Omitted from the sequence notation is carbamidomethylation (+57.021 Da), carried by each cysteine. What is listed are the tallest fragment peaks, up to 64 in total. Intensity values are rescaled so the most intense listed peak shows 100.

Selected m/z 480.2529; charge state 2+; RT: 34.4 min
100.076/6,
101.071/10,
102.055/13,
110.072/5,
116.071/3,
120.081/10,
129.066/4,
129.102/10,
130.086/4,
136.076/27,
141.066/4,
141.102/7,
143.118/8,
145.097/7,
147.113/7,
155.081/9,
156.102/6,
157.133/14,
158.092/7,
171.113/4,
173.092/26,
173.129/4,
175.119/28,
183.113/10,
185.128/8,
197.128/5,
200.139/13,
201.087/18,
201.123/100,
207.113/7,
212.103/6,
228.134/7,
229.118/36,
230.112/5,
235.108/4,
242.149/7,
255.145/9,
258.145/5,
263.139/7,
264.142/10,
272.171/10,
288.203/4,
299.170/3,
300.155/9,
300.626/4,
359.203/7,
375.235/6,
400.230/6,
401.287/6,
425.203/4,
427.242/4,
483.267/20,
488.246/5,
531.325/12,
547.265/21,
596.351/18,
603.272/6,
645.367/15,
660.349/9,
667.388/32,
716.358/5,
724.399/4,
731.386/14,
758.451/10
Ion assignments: 175.119 (y1), 272.171 (y2), 400.230 (y3), 547.265 (y4), 660.349 (y5), 731.386 (y6), 229.118 (b2), 300.155 (b3), 158.092 (y1-NH3), 255.145 (y2-NH3), 483.267 (y4-CH4SO), 596.351 (y5-CH4SO), 667.388 (y6-CH4SO), 201.123 (a2), 101.071 (immonium Q)
Likeliest peptide: DLAIM[Oxidation]QPR [firm, 99%]
Mods: oxidation on M5; Theoretical neutral mass: 958.4906 Da; Intensity explained: 46%; Residues the ladder does not order: D1-L2

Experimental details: The material is from Synechococcus elongatus PCC 7942 = FACHB-805. Proteins were subjected to digestion with trypsin. Which instrument? Q Exactive.